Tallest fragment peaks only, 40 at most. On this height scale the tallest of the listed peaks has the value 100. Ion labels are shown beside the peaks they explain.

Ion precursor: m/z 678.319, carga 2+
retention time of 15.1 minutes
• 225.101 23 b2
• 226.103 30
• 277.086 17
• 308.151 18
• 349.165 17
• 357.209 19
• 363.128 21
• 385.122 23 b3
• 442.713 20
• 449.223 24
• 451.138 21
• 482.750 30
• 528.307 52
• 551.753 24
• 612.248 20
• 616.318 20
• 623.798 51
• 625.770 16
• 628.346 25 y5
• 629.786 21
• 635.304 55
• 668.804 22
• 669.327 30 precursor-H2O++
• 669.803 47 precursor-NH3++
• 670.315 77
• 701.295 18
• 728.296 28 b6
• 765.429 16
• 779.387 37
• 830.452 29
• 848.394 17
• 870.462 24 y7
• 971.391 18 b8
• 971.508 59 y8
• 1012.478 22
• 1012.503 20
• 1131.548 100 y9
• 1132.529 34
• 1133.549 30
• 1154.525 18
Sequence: SHC(+57.02)TLENEPLR - 99%
Mods: carbamidomethylation on C3
Matched intensity: 32%
Cleavages seen: 5 of 10
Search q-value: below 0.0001
From protein: C-type lectin domain family 14 member A (CLEC14A, Q86T13)
Protein positions: 101-111
Neutral mass: 1354.623 Da
Order not fixed by the main ion series: S1-H2, L5-E6, N7-E8, P9-R11

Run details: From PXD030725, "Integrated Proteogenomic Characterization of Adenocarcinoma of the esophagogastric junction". This sample is of Homo sapiens origin. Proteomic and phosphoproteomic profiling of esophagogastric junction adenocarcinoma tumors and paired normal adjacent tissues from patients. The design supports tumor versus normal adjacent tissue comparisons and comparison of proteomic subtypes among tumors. Recorded for this sample: material: esophagogastric junction tissue. The digesting enzyme was trypsin. Analysis was carried out on autoflex.